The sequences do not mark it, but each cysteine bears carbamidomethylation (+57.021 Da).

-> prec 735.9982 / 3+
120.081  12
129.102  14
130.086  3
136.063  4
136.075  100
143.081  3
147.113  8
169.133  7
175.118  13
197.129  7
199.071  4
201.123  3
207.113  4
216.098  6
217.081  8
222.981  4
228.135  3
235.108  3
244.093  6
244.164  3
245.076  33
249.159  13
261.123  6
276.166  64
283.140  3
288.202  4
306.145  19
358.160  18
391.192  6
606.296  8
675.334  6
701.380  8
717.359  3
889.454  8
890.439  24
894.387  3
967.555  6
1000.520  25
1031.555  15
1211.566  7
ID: AAYLNMSEDPSHPSMALN(deam)TR
Estimated confidence: 0.90
Could also be: none
PTMs: deamidation on N18 | Molecular formula: C92H144N26O33S2 | Theoretical neutral mass: 2204.9831 Da | Bonds covered: 8 of 19 | From protein: Chromodomain-helicase-DNA-binding protein 4 (Chd4, Q6PDQ2) | Protein's organism: Mus musculus | Order not shown by the fragments: N5-D9, P10-H12, P13-L17
What each peak is: 175.118 y1, 276.166 y2, 391.192 y3, 890.439 y8, 606.296 y11²⁺, 894.387 y16²⁺, 143.081 b2, 306.145 b3, 199.071 int SE-H2O, 207.113 int AY-CO, 217.081 int SE, 228.135 int LN, 235.108 int AY, 245.076 int ED, 136.075 Y immonium

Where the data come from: Sample: Mus musculus. Experimental condition: material: male germ cells; fraction: fraction 1. Digestion protease: trypsin. The peptide ions were fragmented by HCD; the mass spectrometer was Q Exactive HF.